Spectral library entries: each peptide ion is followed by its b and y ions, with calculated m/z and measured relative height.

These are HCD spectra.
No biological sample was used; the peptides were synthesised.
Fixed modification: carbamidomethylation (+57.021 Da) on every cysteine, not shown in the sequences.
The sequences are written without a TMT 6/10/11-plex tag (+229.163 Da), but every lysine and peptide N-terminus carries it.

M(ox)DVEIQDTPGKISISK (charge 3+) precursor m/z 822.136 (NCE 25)
<pre>
> {376.276, 6} [y_1]
> {377.206, 4} [b_1]
> {463.308, 6} [y_2]
> {492.233, 12} [b_2]
> {576.392, 2} [y_3]
> {591.301, 4} [b_3]
> {644.424, 27} [y_8²⁺]
> {663.424, 12} [y_4]
> {694.948, 100} [y_9²⁺]
> {720.344, 6} [b_4]
> {752.461, 6} [y_10²⁺]
> {776.508, 6} [y_5]
> {833.428, 4} [b_5]
> {844.950, 8} [b_11²⁺]
> {873.032, 8} [y_12²⁺]
> {901.492, 10} [b_12²⁺]
> {937.554, 8} [y_13²⁺]
> {945.008, 4} [b_13²⁺]
> {961.486, 2} [b_6]
> {987.088, 16} [y_14²⁺]
> {1001.550, 4} [b_14²⁺]
> {1044.601, 8} [y_15²⁺]
> {1076.513, 35} [b_7]
> {1177.561, 6} [b_8]
> {1287.840, 2} [y_8]
</pre>

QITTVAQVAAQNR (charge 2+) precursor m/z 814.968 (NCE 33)
<pre>
> {175.119, 25} [y_1]
> {358.229, 100} [b_1]
> {471.313, 50} [b_2]
> {559.295, 12} [y_5]
> {572.361, 25} [b_3]
> {673.408, 25} [b_4]
> {772.477, 25} [b_5]
> {786.422, 62} [y_7]
> {843.514, 12} [b_6]
> {857.459, 38} [y_8]
> {956.527, 12} [y_9]
> {971.572, 25} [b_7]
> {1057.575, 25} [y_10]
> {1070.641, 12} [b_8]
> {1158.623, 38} [y_11]
> {1271.707, 38} [y_12]
</pre>

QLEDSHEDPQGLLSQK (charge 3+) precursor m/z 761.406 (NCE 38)
<pre>
> {358.229, 13} [b_1]
> {376.276, 30} [y_1]
> {470.240, 19} [b_6²⁺]
> {471.313, 9} [b_2]
> {504.334, 17} [y_2]
> {534.762, 19} [b_7²⁺]
> {550.337, 8} [y_8²⁺]
> {591.366, 60} [y_3]
> {592.275, 100} [b_8²⁺]
> {600.355, 10} [b_3]
> {640.801, 7} [b_9²⁺]
> {704.450, 39} [y_4]
> {704.831, 10} [b_10²⁺]
> {715.382, 52} [b_4]
> {733.341, 13} [b_11²⁺]
> {784.418, 11} [y_12²⁺]
> {789.883, 4} [b_12²⁺]
> {802.414, 42} [b_5]
> {817.534, 8} [y_5]
> {874.556, 28} [y_6]
> {939.473, 7} [b_6]
> {1002.615, 5} [y_7]
> {1068.516, 7} [b_7]
> {1099.667, 17} [y_8]
> {1183.543, 17} [b_8]
> {1214.694, 3} [y_9]
</pre>

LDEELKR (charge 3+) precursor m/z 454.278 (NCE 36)
<pre>
> {175.119, 60} [y_1]
> {266.692, 2} [y_2²⁺]
> {323.234, 39} [y_3²⁺]
> {343.254, 13} [b_1]
> {387.755, 38} [y_4²⁺]
> {452.277, 100} [y_5²⁺]
> {458.281, 83} [b_2]
> {509.790, 16} [y_6²⁺]
> {587.324, 45} [b_3]
> {593.858, 52} [b_6²⁺]
> {716.366, 48} [b_4]
> {829.450, 10} [b_5]
> {1018.573, 4} [y_6]
</pre>

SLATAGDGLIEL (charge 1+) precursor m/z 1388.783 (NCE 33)
<pre>
> {317.202, 23} [b_1]
> {430.286, 34} [b_2]
> {501.323, 54} [b_3]
> {602.371, 56} [b_4]
> {673.408, 45} [b_5]
> {730.430, 18} [b_6]
> {787.420, 2} [y_8]
> {845.457, 100} [b_7]
> {902.478, 54} [b_8]
> {1015.562, 76} [b_9]
> {1128.646, 40} [b_10]
> {1257.689, 27} [b_11]
</pre>

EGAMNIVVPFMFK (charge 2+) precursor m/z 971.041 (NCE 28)
<pre>
> {359.213, 12} [b_1]
> {376.276, 19} [y_1]
> {416.234, 3} [b_2]
> {487.271, 13} [b_3]
> {523.344, 11} [y_2]
> {618.312, 15} [b_4]
> {654.385, 7} [y_3]
> {732.355, 16} [b_5]
> {801.453, 3} [y_4]
> {845.439, 29} [b_6]
> {898.506, 100} [y_5]
> {944.507, 36} [b_7]
> {997.574, 26} [y_6]
> {1043.576, 70} [b_8]
> {1096.643, 19} [y_7]
> {1209.727, 3} [y_8]
> {1287.697, 2} [b_10]
> {1418.737, 2} [b_11]
> {1454.810, 3} [y_10]
> {1565.806, 1} [b_12]
</pre>

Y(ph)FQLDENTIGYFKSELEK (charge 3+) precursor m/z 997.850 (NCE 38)
<pre>
> {376.276, 100} [y_1]
> {473.200, 37} [b_1]
> {505.318, 13} [y_2]
> {596.371, 16} [y_6²⁺]
> {618.402, 21} [y_3]
> {620.268, 12} [b_2]
> {669.905, 15} [y_7²⁺]
> {747.445, 11} [y_4]
> {748.327, 42} [b_3]
> {751.437, 21} [y_8²⁺]
> {779.948, 41} [y_9²⁺]
> {834.477, 32} [y_5]
> {836.490, 17} [y_10²⁺]
> {861.411, 25} [b_4]
> {887.014, 11} [y_11²⁺]
> {944.035, 11} [y_12²⁺]
> {976.438, 36} [b_5]
> {1008.556, 25} [y_13²⁺]
> {1066.070, 21} [y_14²⁺]
> {1105.480, 18} [b_6]
> {1122.612, 15} [y_15²⁺]
> {1558.888, 17} [y_9]
</pre>

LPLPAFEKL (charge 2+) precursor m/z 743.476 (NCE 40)
<pre>
> {343.254, 100} [b_1]
> {440.307, 20} [b_2]
> {467.284, 6} [y_6²⁺]
> {489.360, 30} [y_2]
> {553.391, 20} [b_3]
> {618.402, 15} [y_3]
> {721.481, 3} [b_5]
> {765.471, 19} [y_4]
> {836.508, 9} [y_5]
> {868.549, 2} [b_6]
> {933.561, 56} [y_6]
> {997.592, 1} [b_7]
> {1046.645, 5} [y_7]
> {1143.698, 21} [y_8]
</pre>

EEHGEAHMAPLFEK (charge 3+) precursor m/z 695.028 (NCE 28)
<pre>
> {376.276, 12} [y_1]
> {406.193, 5} [b_5²⁺]
> {431.765, 15} [y_5²⁺]
> {441.711, 9} [b_6²⁺]
> {467.284, 2} [y_6²⁺]
> {488.255, 5} [b_2]
> {505.318, 10} [y_2]
> {510.241, 87} [b_7²⁺]
> {575.761, 67} [b_8²⁺]
> {601.334, 5} [y_8²⁺]
> {611.280, 100} [b_9²⁺]
> {625.314, 3} [b_3]
> {636.852, 4} [y_9²⁺]
> {652.387, 19} [y_3]
> {659.806, 4} [b_10²⁺]
> {716.348, 5} [b_11²⁺]
> {765.471, 7} [y_4]
> {789.882, 3} [b_12²⁺]
> {798.414, 1} [y_12²⁺]
> {811.378, 13} [b_5]
> {854.404, 5} [b_13²⁺]
> {862.524, 94} [y_5]
> {882.415, 19} [b_6]
> {933.561, 30} [y_6]
> {1019.474, 4} [b_7]
> {1064.601, 11} [y_7]
> {1221.552, 6} [b_9]
</pre>

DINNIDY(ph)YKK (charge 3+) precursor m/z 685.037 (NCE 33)
<pre>
> {345.197, 47} [b_1]
> {367.270, 8} [y_2²⁺]
> {376.276, 31} [y_1]
> {448.802, 10} [y_3²⁺]
> {458.281, 15} [b_2]
> {570.317, 100} [y_4²⁺]
> {572.324, 12} [b_3]
> {627.830, 13} [y_5²⁺]
> {684.372, 13} [y_6²⁺]
> {686.367, 10} [b_4]
> {733.534, 2} [y_2]
> {741.394, 5} [y_7²⁺]
> {798.415, 7} [y_8²⁺]
> {799.451, 6} [b_5]
> {839.418, 5} [b_9²⁺]
> {854.957, 9} [y_9²⁺]
> {914.478, 19} [b_6]
</pre>

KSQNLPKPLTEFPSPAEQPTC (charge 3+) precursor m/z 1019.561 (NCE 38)
<pre>
> {179.048, 65} [y_1]
> {280.096, 82} [y_2]
> {294.218, 1} [b_1²⁺]
> {377.149, 100} [y_3]
> {401.763, 3} [b_3²⁺]
> {458.784, 12} [b_4²⁺]
> {505.208, 3} [y_4]
> {515.326, 11} [b_5²⁺]
> {587.428, 14} [b_1]
> {674.460, 4} [b_2]
> {742.482, 48} [b_7²⁺]
> {791.008, 2} [b_8²⁺]
> {802.340, 3} [y_7]
> {802.519, 4} [b_3]
> {847.550, 14} [b_9²⁺]
> {898.074, 11} [b_10²⁺]
> {916.562, 16} [b_4]
> {962.595, 39} [b_11²⁺]
> {1029.646, 17} [b_5]
> {1036.130, 26} [b_12²⁺]
> {1084.656, 3} [b_13²⁺]
> {1126.698, 1} [b_6]
> {1128.172, 10} [b_14²⁺]
> {1212.217, 2} [b_16²⁺]
> {1276.738, 4} [b_17²⁺]
> {1340.767, 2} [b_18²⁺]
> {1483.956, 5} [b_7]
</pre>

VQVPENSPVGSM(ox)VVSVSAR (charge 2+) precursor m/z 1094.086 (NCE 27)
<pre>
> {329.239, 25} [b_1]
> {457.297, 42} [b_2]
> {556.366, 100} [b_3]
> {816.406, 8} [y_16²⁺]
> {983.536, 8} [b_7]
> {1631.806, 17} [y_16]
</pre>

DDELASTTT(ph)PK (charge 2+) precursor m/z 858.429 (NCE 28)
<pre>
> {345.197, 5} [b_1]
> {376.276, 7} [y_1]
> {460.224, 12} [b_2]
> {473.328, 100} [y_2]
> {589.267, 7} [b_3]
> {702.351, 8} [b_4]
> {773.388, 10} [b_5]
> {860.420, 4} [b_6]
> {943.470, 4} [y_6]
> {961.468, 3} [b_7]
> {1014.507, 1} [y_7]
> {1062.515, 1} [b_8]
</pre>

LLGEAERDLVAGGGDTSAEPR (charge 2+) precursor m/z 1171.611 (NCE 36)
<pre>
> {175.119, 14} [y_1]
> {272.172, 100} [y_2]
> {343.254, 13} [b_1]
> {401.214, 3} [y_3]
> {456.338, 9} [b_2]
> {472.251, 2} [y_4]
> {513.360, 3} [b_3]
> {559.283, 4} [y_5]
> {642.402, 8} [b_4]
> {660.331, 66} [y_6]
> {663.385, 1} [b_10²⁺]
> {698.904, 1} [b_11²⁺]
> {713.440, 4} [b_5]
> {750.874, 8} [y_15²⁺]
> {775.358, 1} [y_7]
> {832.380, 2} [y_8]
> {841.949, 9} [b_15²⁺]
> {842.482, 11} [b_6]
> {850.914, 14} [y_17²⁺]
> {889.401, 2} [y_9]
> {892.473, 1} [b_16²⁺]
> {935.989, 5} [b_17²⁺]
> {943.946, 3} [y_19²⁺]
> {946.422, 6} [y_10]
> {971.508, 4} [b_18²⁺]
> {998.583, 6} [b_7]
> {1000.488, 3} [y_20²⁺]
> {1036.029, 18} [b_19²⁺]
> {1084.555, 5} [b_20²⁺]
> {1113.610, 23} [b_8]
> {1116.528, 6} [y_12]
> {1226.694, 3} [b_9]
> {1229.612, 23} [y_13]
> {1325.763, 4} [b_10]
> {1344.639, 7} [y_14]
> {1396.800, 3} [b_11]
> {1500.740, 2} [y_15]
> {1510.843, 2} [b_13]
> {1682.891, 23} [b_15]
> {1700.820, 2} [y_17]
</pre>